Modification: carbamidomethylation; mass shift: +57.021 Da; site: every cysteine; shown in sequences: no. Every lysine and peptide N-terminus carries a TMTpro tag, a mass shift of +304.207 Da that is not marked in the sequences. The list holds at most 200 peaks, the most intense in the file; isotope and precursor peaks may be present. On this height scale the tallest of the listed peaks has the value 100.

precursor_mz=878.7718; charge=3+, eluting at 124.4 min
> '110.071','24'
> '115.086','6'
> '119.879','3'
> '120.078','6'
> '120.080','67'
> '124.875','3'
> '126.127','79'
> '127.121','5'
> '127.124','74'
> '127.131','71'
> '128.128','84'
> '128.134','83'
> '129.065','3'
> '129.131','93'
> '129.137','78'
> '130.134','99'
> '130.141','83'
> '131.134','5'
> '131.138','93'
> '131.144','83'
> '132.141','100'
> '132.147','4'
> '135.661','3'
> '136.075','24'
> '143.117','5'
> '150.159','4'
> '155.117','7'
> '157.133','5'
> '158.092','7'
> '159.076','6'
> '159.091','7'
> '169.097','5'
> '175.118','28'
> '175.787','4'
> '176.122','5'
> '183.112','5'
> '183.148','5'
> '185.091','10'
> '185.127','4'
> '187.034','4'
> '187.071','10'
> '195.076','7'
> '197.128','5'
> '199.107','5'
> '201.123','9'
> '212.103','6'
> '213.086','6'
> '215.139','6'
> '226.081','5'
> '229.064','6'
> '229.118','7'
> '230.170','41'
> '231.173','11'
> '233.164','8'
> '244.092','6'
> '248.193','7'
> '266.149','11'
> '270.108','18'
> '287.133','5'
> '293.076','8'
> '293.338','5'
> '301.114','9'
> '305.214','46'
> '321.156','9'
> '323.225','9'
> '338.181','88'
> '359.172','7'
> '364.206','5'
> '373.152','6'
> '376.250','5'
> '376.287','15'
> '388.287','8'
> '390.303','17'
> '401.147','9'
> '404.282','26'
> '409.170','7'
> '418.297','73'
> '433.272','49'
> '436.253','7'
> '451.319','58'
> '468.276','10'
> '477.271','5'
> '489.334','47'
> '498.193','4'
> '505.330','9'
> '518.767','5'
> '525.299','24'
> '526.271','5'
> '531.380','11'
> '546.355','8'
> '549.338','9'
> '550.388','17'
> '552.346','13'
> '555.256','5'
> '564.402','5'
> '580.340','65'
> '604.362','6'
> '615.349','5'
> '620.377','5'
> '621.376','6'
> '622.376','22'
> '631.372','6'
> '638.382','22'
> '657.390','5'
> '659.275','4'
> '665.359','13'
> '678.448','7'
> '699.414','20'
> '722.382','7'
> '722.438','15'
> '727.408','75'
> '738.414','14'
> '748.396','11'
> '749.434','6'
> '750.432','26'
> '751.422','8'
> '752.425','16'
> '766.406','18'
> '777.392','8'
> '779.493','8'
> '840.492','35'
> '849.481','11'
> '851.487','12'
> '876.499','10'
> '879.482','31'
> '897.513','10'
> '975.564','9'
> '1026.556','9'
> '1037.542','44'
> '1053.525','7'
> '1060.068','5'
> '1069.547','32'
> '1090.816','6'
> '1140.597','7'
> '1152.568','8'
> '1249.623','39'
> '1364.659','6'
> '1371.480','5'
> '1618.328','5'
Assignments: 175.118 y1+ +R, 338.181 y2+ +Y, 849.481 y7+, 1037.542 y9+ +GM, 1152.568 y10+ +D, 1249.623 y11+ +P, 433.272 b1+ +Q, 580.340 b2+ +F, 727.408 b3+ +F, 840.492 b4+ +I, 897.513 b5+ +G, 1026.556 b6+ +E, 1140.597 b7+ +N, 158.092 y1-NH3+, 321.156 y2-NH3+, 552.346 a2+, 699.414 a3+, 270.108 int(PDG), 301.114 int(GEN), 359.172 int(GMVA), 401.147 int(PDGM), 120.080 immonium F, 136.075 immonium Y, 305.214 cleaved tag, 126.127 tag reporter, 127.121 tag reporter, 127.124 tag reporter, 127.131 tag reporter, 128.128 tag reporter, 128.134 tag reporter, 129.131 tag reporter, 129.137 tag reporter, 130.134 tag reporter, 130.141 tag reporter, 131.134 tag reporter, 131.138 tag reporter, 131.144 tag reporter, 132.141 tag reporter, 132.147 tag reporter, 176.122 y1+ 13C
Rank 1: QFFIGENMNPDGMVALLDYR (99%)
PTMs: only the fixed ones; Calculated mass: 2633.2943 Da; Matched intensity: 62%; Backbone bonds with an ion: 13 of 19; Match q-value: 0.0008; Species: Mus musculus

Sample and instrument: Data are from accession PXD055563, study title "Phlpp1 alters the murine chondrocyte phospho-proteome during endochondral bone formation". In terms of species, the sample is from Mus musculus. Conditions of this sample: material: chondrocytes; extract: total protein (unenriched); fraction: 09. Protein cleavage by trypsin. Note that the instrument was Orbitrap Fusion Lumos.